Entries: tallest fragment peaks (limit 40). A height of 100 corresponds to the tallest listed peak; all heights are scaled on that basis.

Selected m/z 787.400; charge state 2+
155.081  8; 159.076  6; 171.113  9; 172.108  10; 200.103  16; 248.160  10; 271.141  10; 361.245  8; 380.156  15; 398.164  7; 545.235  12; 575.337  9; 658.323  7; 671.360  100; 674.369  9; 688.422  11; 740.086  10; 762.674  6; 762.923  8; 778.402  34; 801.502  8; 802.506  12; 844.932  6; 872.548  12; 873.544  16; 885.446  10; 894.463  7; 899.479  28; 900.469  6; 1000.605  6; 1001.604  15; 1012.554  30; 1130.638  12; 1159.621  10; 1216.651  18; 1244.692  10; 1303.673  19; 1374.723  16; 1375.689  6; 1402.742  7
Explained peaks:
  671.360 y5
  899.479 y7 +LD
  1012.554 y8 +L
  1159.621 y9 +F
  1216.651 y10 +G
  1303.673 y11 +S
  1374.723 y12 +A
  200.103 b2 +QA
  271.141 b3 +A
  398.164 b5-NH3
  545.235 b6-NH3
  658.323 b7-NH3
  885.446 b9-H2O
  172.108 a2
  778.402 precursor-H2O++
  159.076 int(AS)
Candidate: QAASGFLLDPVWNR
P(correct): 0.90
Molecular formula: C72H108N20O20; Calculated mass: 1572.8049 Da

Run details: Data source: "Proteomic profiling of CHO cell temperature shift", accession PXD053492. Species: Cricetulus griseus. Enzyme: trypsin. Which instrument and fragmentation? Orbitrap Eclipse and HCD.